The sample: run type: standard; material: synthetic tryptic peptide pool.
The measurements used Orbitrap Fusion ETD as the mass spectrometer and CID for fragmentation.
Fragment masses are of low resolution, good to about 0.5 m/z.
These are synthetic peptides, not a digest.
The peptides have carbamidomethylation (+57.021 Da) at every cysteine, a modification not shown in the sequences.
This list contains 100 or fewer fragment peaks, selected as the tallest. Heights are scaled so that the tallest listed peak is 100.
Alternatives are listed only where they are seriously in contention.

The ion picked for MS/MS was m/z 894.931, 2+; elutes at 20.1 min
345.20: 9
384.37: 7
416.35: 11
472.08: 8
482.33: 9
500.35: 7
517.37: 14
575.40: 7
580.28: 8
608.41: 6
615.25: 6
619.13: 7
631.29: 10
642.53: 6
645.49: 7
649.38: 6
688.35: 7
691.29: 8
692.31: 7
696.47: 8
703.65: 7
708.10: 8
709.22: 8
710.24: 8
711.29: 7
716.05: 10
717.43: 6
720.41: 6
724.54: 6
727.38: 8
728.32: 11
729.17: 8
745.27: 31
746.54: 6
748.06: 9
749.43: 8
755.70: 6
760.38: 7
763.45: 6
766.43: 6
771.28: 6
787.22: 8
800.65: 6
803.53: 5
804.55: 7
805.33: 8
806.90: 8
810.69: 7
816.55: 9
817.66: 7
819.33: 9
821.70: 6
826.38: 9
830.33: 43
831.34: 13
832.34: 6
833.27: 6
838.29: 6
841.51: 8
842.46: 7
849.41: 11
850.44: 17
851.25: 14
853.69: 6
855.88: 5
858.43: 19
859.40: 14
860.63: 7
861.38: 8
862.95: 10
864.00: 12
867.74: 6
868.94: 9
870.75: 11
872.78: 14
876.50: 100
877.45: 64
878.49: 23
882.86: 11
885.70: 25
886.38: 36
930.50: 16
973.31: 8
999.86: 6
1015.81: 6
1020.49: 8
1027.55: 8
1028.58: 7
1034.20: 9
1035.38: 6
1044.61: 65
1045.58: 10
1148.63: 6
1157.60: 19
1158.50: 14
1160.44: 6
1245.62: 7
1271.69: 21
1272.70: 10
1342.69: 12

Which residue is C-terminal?
Arginine, written R.

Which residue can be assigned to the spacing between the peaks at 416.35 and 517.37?
Observed difference: 101.02. Matching residue: threonine (T). Residue mass: 101.05.

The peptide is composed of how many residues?
The peptide has 18 residues.

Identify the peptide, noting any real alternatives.
#1 STGSNANINNANNTALGR, probability 0.99

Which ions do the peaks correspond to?
1044.61 y10; 886.38 prec-H2O^2; 745.27 b8 or y7; 1271.69 y12; 1157.60 y11; 930.50 y9; 517.37 y5; 1342.69 y13; 728.32 b8-NH3; 416.35 y4; 1045.58 y10 13C; 631.29 y6; 1272.70 y12 13C; 816.55 y8; 345.20 y3; 973.31 b10; 717.43 a8; 615.25 b7-NH3

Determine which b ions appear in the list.
b10.

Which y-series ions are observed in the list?
y3, y4, y5, y6, y8, y9, y10, y11, y12 and y13.

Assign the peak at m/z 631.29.
It is y6 at m/z 631.29: the last 6 residues (NTALGR), charge 1+.